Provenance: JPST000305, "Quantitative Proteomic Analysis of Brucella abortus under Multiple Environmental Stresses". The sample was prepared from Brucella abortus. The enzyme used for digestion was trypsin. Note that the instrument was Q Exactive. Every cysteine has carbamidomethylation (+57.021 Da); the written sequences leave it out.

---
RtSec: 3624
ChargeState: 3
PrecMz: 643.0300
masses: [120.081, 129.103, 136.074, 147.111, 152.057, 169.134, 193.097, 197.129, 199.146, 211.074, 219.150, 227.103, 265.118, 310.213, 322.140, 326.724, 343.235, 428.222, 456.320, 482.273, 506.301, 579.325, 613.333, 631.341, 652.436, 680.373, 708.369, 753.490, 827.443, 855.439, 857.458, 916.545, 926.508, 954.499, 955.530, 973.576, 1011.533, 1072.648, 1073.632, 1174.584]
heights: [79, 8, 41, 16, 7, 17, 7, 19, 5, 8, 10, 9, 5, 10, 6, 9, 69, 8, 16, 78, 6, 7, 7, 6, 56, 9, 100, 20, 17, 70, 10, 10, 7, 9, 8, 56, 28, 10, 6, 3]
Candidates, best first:
#1 RIPDPEFVGYTPVLPVK	very strong, 99%
Modifications: none
Formula: C92H143N21O24
Calculated monoisotopic mass: 1926.0615 Da
Precursor error: +3.5 ppm
Matched intensity: 91%
Cleavages seen: 11 of 16
Measured neutral mass: 1926.068 Da
Annotation:
120.081: F immonium
129.103: y1-H2O
136.074: Y immonium
147.111: y1
169.134: int. PV-CO
197.129: int. PV
227.103: int. PE
265.118: int. YT
310.213: int. PVL
322.140: int. GYT
326.724: y6 2+
343.235: y3
428.222: b7 2+
456.320: y4
482.273: b4
579.325: b5
652.436: y6
680.373: a6
708.369: b6
753.490: y7
827.443: a7
855.439: b7
916.545: y8
926.508: a8
954.499: b8
973.576: y9
1011.533: b9
1072.648: y10
1174.584: b10